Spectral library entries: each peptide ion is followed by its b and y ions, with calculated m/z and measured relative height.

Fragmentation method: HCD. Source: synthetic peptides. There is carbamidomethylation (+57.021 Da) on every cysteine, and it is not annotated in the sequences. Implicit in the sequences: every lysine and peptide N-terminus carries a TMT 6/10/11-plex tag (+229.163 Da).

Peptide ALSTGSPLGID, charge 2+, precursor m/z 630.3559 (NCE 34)
134.045:100 y(1),
247.129:1200 y(2),
301.207:500 b(1),
304.150:300 y(3),
414.291:1100 b(2),
417.234:200 y(4),
501.323:1000 b(3),
514.287:1600 y(5),
602.371:1100 b(4),
659.393:1899 b(5),
746.425:10000 b(6),
843.477:200 b(7),
956.561:2100 b(8),
1013.583:7202 b(9)

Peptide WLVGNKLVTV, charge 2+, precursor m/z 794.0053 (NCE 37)
219.134:400 y(2),
416.250:6899 b(1),
529.334:6499 b(2),
578.866:6299 b(6)++,
628.402:3999 b(3),
635.408:10000 b(7)++,
684.942:7798 b(8)++,
735.466:2700 b(9)++,
788.544:900 y(5),
799.466:1000 b(5),
902.587:500 y(6),
959.609:3101 y(7),
1058.677:2100 y(8),
1156.724:100 b(6),
1171.761:1899 y(9),
1269.808:200 b(7)

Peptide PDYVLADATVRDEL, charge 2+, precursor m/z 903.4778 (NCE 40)
442.250:10000 b(2),
532.273:700 y(4),
605.313:4700 b(3),
631.341:800 y(5),
704.382:5601 b(4),
732.389:500 y(6),
803.426:7300 y(7),
817.466:3000 b(5),
888.503:700 b(6),
918.453:600 y(8),
989.490:1300 y(9),
1003.530:3101 b(7),
1074.567:700 b(8),
1102.574:800 y(10),
1201.642:600 y(11),
1364.706:1500 y(12)

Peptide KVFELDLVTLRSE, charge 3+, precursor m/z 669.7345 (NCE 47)
148.060:500 y(1),
235.092:400 y(2),
294.218:2700 b(1)++,
343.752:1600 b(2)++,
391.194:400 y(3),
417.286:1400 b(3)++,
481.807:2800 b(4)++,
504.278:600 y(4),
538.349:800 b(5)++,
587.428:1000 b(1),
595.863:10000 b(6)++,
605.325:1000 y(5),
652.405:1300 b(7)++,
686.497:200 b(2),
701.939:300 b(8)++,
704.394:800 y(6),
817.478:2700 y(7),
932.505:400 y(8),
1045.589:400 y(9),
1174.631:200 y(10),
1190.719:500 b(6),
1420.768:200 y(12)

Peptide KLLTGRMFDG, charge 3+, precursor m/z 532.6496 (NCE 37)
191.066:3103 y(2),
294.218:10000 b(1)++,
338.135:1379 y(3),
350.760:8618 b(2)++,
407.302:9655 b(3)++,
457.826:5515 b(4)++,
486.336:4136 b(5)++,
564.387:689 b(6)++,
587.428:1034 b(1),
625.276:345 y(5),
682.298:1034 y(6),
783.345:5173 y(7),
896.429:3103 y(8),
1009.514:3448 y(9)

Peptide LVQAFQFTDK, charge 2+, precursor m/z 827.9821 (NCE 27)
343.254:6001 b(1),
376.276:10000 y(1),
442.323:6001 b(2),
570.381:3999 b(3),
592.350:2000 y(3),
641.418:3999 b(4),
739.419:2000 y(4),
788.487:2000 b(5),
867.477:2000 y(5),
916.545:2000 b(6),
1014.546:3999 y(6),
1085.583:2000 y(7),
1213.641:3999 y(8),
1279.688:3999 b(9),
1312.710:2000 y(9)

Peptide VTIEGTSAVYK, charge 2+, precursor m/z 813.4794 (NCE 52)
329.239:10000 b(1),
376.276:2100 y(1),
430.286:7002 b(2),
539.339:1400 y(2),
543.370:1700 b(3),
638.407:500 y(3),
672.413:1700 b(4),
729.434:1100 b(5),
830.482:400 b(6),
917.514:300 b(7)

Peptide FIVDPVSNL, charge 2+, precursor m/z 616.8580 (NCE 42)
132.102:200 y(1),
246.145:400 y(2),
333.177:100 y(3),
377.239:2800 b(1),
490.323:3701 b(2),
589.391:1899 b(3),
704.418:10000 b(4),
801.471:700 b(5),
900.539:200 b(6)

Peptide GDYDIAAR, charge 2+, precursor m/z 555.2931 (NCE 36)
175.119:3999 y(1),
246.156:300 y(2),
287.192:300 b(1),
317.193:500 y(3),
402.219:2100 b(2),
430.277:6899 y(4),
545.304:300 y(5),
565.282:700 b(3),
680.309:10000 b(4),
708.367:2300 y(6),
793.393:2700 b(5),
823.394:300 y(7),
864.430:2600 b(6),
935.467:1100 b(7)

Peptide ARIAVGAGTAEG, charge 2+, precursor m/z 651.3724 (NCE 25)
205.082:400 y(2),
276.119:400 y(3),
301.207:100 b(1),
377.167:100 y(4),
399.263:100 b(6)++,
434.188:200 y(5),
434.782:300 b(7)++,
463.293:400 b(8)++,
513.817:1801 b(9)++,
549.335:4199 b(10)++,
562.247:400 y(7),
570.393:200 b(3),
613.856:10000 b(11)++,
641.430:300 b(4),
661.315:200 y(8),
740.498:500 b(5),
797.519:200 b(6),
868.557:300 b(7),
925.578:400 b(8),
1097.663:500 b(10)

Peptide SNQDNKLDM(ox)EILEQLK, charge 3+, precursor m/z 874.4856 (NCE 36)
317.202:900 b(1),
376.276:5400 y(1),
431.245:400 b(2),
489.360:2200 y(2),
573.319:1400 b(6)++,
617.418:2500 y(3),
629.861:1400 b(7)++,
674.331:3899 b(4),
687.375:10000 b(8)++,
746.461:2700 y(4),
760.893:300 b(9)++,
788.374:500 b(5),
825.414:1801 b(10)++,
859.545:3201 y(5),
881.956:1100 b(11)++,
938.498:700 b(12)++,
972.629:1300 y(6),
974.563:700 y(12)++,
1003.019:600 b(13)++,
1067.049:300 b(14)++,
1101.672:800 y(7),
1145.631:400 b(6),
1248.707:600 y(8),
1258.716:200 b(7),
1363.734:200 y(9),
1373.743:700 b(8)

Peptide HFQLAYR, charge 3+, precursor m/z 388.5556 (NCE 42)
175.119:4700 y(1),
184.118:1300 b(1)++,
257.652:100 b(2)++,
321.682:200 b(3)++,
338.182:1300 y(2),
367.229:10000 b(1),
409.219:2800 y(3),
514.298:1100 b(2),
522.303:1700 y(4),
642.356:200 b(3),
650.362:300 y(5)

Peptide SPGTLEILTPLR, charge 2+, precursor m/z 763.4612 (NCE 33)
175.119:2300 y(1),
288.203:100 y(2),
317.202:10000 b(1),
385.256:1300 y(3),
471.276:200 b(3),
486.303:700 y(4),
572.324:600 b(4),
599.388:500 y(5),
605.364:1100 y(11)++,
685.408:600 b(5),
712.472:1801 y(6),
814.451:2200 b(6),
841.514:500 y(7),
927.535:1100 b(7),
954.598:400 y(8),
1040.619:800 b(8),
1055.646:200 y(9),
1112.667:300 y(10),
1141.667:1100 b(9),
1209.720:4600 y(11),
1351.803:300 b(11)